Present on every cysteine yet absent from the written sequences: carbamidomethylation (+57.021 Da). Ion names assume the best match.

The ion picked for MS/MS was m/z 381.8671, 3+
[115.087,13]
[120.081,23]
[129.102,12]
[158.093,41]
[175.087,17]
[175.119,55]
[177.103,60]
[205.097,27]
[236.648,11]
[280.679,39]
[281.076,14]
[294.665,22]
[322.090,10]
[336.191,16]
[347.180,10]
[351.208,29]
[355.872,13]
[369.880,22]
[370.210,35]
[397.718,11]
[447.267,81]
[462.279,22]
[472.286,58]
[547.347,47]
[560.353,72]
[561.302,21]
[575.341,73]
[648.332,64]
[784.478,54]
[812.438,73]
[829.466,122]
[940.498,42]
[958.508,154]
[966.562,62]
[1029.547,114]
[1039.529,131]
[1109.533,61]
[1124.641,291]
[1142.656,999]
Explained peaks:
175.119 → y1
294.665 → y5^2
351.208 → y6^2
829.466 → y7
958.508 → y8
1029.547 → y9
812.438 → y7-NH3
940.498 → y8-H2O
158.093 → a2
Possible sequences:
1. NAEQLRDAAR | 0.99
Modifications: none
Theoretical neutral mass: 1142.5792 Da
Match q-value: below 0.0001
Source protein: Uncharacterized metal-dependent hydrolase YcfH (ycfH, P0AFQ9)
Location: 184-193
Taxon: Escherichia coli

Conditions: The sample was prepared from Escherichia coli. The study asks which proteins localize E. coli mRNAs to the cell poles. Polar transcripts tagged with MS2 binding sites, or an untagged binding-site control, were expressed in a minicell-producing strain. Proteins bound to MS2-GFP were pulled down from purified minicells with anti-GFP and identified by LC-MS/MS. Experimental condition: strain: chi1488 (minicell-producing); material: minicells (cell poles); extract: anti-GFP pull-down of MS2-GFP-bound RNA, on-bead tryptic digest. Proteins were cut into peptides with trypsin. The experiment used Q Exactive Plus as its mass spectrometer. Multiply charged fragments may be listed at their singly charged m/z, since the data were charge-deconvoluted.